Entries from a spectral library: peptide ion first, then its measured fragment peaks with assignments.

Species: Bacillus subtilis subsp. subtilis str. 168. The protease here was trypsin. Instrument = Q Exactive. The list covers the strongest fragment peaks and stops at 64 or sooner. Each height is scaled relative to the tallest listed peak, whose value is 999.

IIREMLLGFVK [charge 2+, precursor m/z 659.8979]
m/z:101.07; abundance:16
m/z:102.06; abundance:21; assignment:imm(E)
m/z:103.06; abundance:24
m/z:104.05; abundance:19; assignment:imm(M)
m/z:110.07; abundance:114
m/z:120.08; abundance:719; assignment:imm(F)
m/z:129.10; abundance:301; assignment:y1-H2O
m/z:130.09; abundance:280; assignment:y1-NH3
m/z:136.08; abundance:75
m/z:143.12; abundance:26; assignment:int LG-CO
m/z:147.11; abundance:500; assignment:y1
m/z:157.13; abundance:19
m/z:169.13; abundance:47
m/z:171.11; abundance:22; assignment:int LG
m/z:175.12; abundance:16
m/z:177.10; abundance:21; assignment:int GF-CO
m/z:183.15; abundance:131
m/z:187.14; abundance:16
m/z:191.12; abundance:48
m/z:193.10; abundance:16
m/z:197.13; abundance:26
m/z:199.18; abundance:57; assignment:a2
m/z:201.09; abundance:21
m/z:201.12; abundance:90
m/z:205.10; abundance:22; assignment:int GF
m/z:211.14; abundance:114
m/z:219.11; abundance:32
m/z:228.17; abundance:37; assignment:y2-H2O
m/z:233.16; abundance:73
m/z:244.10; abundance:26
m/z:246.18; abundance:211; assignment:y2
m/z:261.16; abundance:21
m/z:266.12; abundance:25
m/z:272.12; abundance:19
m/z:276.14; abundance:80
m/z:294.18; abundance:27
m/z:301.22; abundance:17
m/z:324.23; abundance:16
m/z:393.25; abundance:44; assignment:y3
m/z:407.24; abundance:16
m/z:450.27; abundance:79; assignment:y4
m/z:563.35; abundance:19; assignment:y5
m/z:643.36; abundance:23; assignment:b5
m/z:756.45; abundance:72; assignment:b6
m/z:765.36; abundance:29
m/z:766.36; abundance:35
m/z:773.39; abundance:16
m/z:813.46; abundance:27
m/z:841.53; abundance:17; assignment:a7
m/z:869.53; abundance:71; assignment:b7
m/z:878.44; abundance:19
m/z:879.45; abundance:51
m/z:926.55; abundance:353; assignment:b8
m/z:928.53; abundance:34
m/z:929.51; abundance:18
m/z:992.53; abundance:24
m/z:1045.62; abundance:189; assignment:a9
m/z:1073.62; abundance:363; assignment:b9
m/z:1075.61; abundance:27
m/z:1089.58; abundance:56
m/z:1099.62; abundance:17
m/z:1144.69; abundance:181; assignment:a10
m/z:1172.69; abundance:147; assignment:b10
m/z:1318.79; abundance:999; assignment:prec
Estimated confidence: very high, 99%